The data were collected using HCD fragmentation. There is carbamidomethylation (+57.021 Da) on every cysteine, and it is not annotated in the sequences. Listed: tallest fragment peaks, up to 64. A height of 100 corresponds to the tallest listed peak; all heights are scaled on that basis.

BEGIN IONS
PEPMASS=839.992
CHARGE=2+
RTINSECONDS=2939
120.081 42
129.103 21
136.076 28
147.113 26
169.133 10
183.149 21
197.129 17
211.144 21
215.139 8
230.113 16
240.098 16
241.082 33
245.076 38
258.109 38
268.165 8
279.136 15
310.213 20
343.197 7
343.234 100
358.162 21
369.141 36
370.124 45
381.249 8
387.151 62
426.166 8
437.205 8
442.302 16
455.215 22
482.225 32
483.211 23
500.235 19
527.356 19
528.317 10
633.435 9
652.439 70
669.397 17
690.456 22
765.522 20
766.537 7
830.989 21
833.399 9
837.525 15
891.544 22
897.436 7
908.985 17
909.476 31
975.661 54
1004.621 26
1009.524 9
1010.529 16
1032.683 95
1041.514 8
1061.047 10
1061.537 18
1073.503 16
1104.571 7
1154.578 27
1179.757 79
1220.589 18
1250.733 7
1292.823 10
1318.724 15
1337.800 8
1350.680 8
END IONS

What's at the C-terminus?
K = lysine.

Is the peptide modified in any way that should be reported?
Negative.

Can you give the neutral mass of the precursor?
1677.969 Da, where the mass equals 2 times (m/z − 1.00728).

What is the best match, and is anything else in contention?
QEEIFGPILPIVPVK 0.99

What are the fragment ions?
immonium F 120.081 | y1-H2O 129.103 | y1 147.113 | internal-VP-CO 169.133 | internal-PI-CO 183.149 | internal-VP 197.129 | internal-PI 211.144 | a2 230.113 | b2-H2O 240.098 | b2-NH3 241.082 | b2 258.109 | internal-GPI 268.165 | internal-PIV 310.213 | y3 343.234 | b3-H2O 369.141 | b3-NH3 370.124 | internal-GPIL 381.249 | b3 387.151 | y4 442.302 | b4-H2O 482.225 | b4-NH3 483.211 | b4 500.235 | internal-PILPIV 633.435 | y6 652.439 | y7 765.522 | precursor-H2O 2+ 830.989 | b8-NH3 897.436 | y9 975.661 | b9-NH3 1010.529 | y10 1032.683 | y11 1179.757